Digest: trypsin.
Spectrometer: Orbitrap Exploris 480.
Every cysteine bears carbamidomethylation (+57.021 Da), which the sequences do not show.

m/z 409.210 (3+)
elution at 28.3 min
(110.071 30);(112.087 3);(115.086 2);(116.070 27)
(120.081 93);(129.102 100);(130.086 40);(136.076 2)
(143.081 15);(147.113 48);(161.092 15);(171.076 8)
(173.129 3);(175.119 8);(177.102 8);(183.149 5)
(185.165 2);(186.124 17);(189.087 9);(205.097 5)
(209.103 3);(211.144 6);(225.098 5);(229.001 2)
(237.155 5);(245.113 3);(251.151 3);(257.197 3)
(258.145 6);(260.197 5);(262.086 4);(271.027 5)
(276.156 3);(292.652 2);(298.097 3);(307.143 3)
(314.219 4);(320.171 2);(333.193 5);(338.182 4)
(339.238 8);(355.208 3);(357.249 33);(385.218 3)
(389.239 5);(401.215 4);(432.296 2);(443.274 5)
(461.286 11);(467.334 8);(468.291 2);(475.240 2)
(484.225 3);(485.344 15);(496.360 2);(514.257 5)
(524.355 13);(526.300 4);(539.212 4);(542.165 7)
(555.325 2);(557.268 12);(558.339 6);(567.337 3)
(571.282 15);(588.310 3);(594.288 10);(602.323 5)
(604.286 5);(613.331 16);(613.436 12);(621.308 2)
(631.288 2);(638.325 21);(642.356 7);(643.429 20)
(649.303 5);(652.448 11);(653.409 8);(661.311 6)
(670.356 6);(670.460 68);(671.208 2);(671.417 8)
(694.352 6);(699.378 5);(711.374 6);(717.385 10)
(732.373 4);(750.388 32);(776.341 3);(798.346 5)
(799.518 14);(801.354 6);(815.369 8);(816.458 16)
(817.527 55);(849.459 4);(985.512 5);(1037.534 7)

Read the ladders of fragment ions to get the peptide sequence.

The precursor sits at m/z 409.210 with charge 3+, so the neutral mass is 1224.608 Da.

y-ion ladder, read starting at the C-terminus, from H2O plus a proton (19.018):
y1 147.113: +128.095 = K
y2 276.156: +129.043 = E
y3 389.239: +113.083 = L/I
y4 526.300: +137.061 = H
y5 613.331: +87.031 = S
y6 750.388: +137.057 = H
y7 849.459: +99.071 = V
y9 1037.534: +188.075 = a gap consistent with G + M, or S + T
MH+ - last y ion: 188.08 = a gap consistent with G + M, or S + T

So far the sequence reads [188.08 Da][188.075 Da]VHSHLEK, with masses in place of the unread parts. L is written for L/I.

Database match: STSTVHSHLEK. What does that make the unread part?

ST weighs 188.080, for the gap of 188.08.
ST weighs 188.080, for the gap of 188.075.
Whole peptide: calculated 1224.610 Da, measured 1224.608.

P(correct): 99%
Fragment assignments:
Imm-H 110.07
y1-H2O 129.10
y1-NH3 130.09
y1 147.11
a2 161.09
b2-H2O 171.08
b2 189.09
y2-H2O 258.15
y2 276.16
TVH-H2O internal 320.17
TVH internal 338.18
y3 389.24
HSHL internal 475.24
y4 526.30
y5 613.33
y6-H2O 732.37
y6 750.39
y7 849.46
y9 1037.53
Likely co-fragmented peptide: FGKKPIK/2 at m/z 409.27, with b2 205.10, y2 260.20, b3 333.19, y3 357.25, b4 461.29, y4 485.34, b5 558.34, y5 613.44, y6 670.46